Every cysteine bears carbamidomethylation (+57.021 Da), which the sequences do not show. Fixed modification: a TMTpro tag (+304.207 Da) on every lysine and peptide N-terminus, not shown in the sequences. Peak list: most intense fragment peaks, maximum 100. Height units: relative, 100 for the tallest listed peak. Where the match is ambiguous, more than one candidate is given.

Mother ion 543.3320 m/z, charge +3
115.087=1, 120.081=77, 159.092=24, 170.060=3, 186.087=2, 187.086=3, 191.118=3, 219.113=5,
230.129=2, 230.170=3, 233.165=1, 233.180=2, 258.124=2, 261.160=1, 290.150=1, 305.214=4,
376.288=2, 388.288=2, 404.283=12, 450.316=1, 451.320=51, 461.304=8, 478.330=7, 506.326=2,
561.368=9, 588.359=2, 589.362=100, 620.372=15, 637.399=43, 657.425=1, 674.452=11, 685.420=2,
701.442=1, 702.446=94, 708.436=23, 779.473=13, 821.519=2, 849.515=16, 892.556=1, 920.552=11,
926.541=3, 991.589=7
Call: VGQIFAAWK
Confidence: 50%
Lower-ranked matches: VGQLFAAWK [50%]
These differ only by I and L, which have the same mass.
Ions assigned (first sequence): imm F = 120.081 | imm W = 159.092 | GQ internal = 186.087 | FA-28 internal = 191.118 | FA internal = 219.113 | AW-28 internal = 230.129 | IF-28 internal = 233.165 | AW internal = 258.124 | IF internal = 261.160 | FAA internal = 290.150 | cleaved tag = 305.214 | a1 = 376.288 | b1 = 404.283 | y1 = 451.320 | b2 = 461.304 | a3 = 561.368 | b3 = 589.362 | y2-17 = 620.372 | y2 = 637.399 | a4 = 674.452 | b4-17 = 685.420 | b4 = 702.446 | y3 = 708.436 | y4 = 779.473 | a5 = 821.519 | b5 = 849.515 | a6 = 892.556 | b6 = 920.552 | y5 = 926.541 | b7 = 991.589

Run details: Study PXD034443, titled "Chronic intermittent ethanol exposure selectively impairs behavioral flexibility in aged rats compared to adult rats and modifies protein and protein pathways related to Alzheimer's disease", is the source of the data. The sample under study is from Rattus norvegicus. Experimental condition: material: hippocampus; time: aged (70 weeks old at start); tmt mix: ethanol gavage and water gavage rats; fraction: 2. Enzymatic digestion was performed using trypsin. Instrument | Q Exactive HF.